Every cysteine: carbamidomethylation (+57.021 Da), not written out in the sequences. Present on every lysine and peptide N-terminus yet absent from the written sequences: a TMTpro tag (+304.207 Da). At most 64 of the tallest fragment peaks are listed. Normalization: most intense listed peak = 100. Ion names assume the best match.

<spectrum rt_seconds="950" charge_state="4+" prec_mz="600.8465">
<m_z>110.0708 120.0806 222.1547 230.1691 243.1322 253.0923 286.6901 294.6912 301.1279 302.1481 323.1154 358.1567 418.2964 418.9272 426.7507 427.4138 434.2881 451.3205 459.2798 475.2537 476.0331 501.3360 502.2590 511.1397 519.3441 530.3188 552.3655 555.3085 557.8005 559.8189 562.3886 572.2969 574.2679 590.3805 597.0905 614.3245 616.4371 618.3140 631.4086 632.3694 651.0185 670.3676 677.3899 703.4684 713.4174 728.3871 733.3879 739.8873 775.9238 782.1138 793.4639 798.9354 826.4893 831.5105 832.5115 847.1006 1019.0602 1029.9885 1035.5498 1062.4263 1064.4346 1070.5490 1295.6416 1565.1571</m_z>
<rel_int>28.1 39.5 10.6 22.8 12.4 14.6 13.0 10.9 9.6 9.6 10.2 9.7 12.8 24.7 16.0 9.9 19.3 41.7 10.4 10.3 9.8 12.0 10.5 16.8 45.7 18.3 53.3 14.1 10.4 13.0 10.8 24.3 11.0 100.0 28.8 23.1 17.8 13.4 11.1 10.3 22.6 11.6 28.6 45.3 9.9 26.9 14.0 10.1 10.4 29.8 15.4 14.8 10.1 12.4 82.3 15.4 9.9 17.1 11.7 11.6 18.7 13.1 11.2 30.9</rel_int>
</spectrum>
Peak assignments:
ion	m/z
y1	451.3205
y2	552.3655
y4 2+	426.7507
y9 2+	728.3871
b1	418.2964
b2	519.3441
b3	590.3805
b4	703.4684
b5	832.5115
y1-NH3	434.2881
y5-H2O 2+	475.2537
y10-H2O 2+	775.9238
b2-H2O	501.3360
a3	562.3886
internal IE	243.1322
internal DH	253.0923
internal HY	301.1279
imm(H)	110.0708
imm(F)	120.0806
Ranked matches:
1. LTAIELFDILDHYTK | confident, 99%
Modifications: only the fixed ones
Chemical formula: C100[13C]14H180N20[15N]4O31
Calculated monoisotopic mass: 2399.3597 Da
Intensity explained: 46%
Bonds covered: 9 of 14
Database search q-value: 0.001
Protein match: 2-hydroxyacylsphingosine 1-beta-galactosyltransferase (UGT8, Q16880)
Protein positions: 98-112
Taxon: Homo sapiens
Residues whose order the peaks leave open: F7-D11, H12-Y13

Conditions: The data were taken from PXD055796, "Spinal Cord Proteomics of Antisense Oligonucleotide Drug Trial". The sample was sourced from Homo sapiens. Experimental condition: run type: fraction series; material: spinal cord tissue; extract: high-pH reversed-phase peptide fraction; fraction: 24. The proteins underwent trypsin digestion. Instrument: Orbitrap Astral; fragmentation: HCD.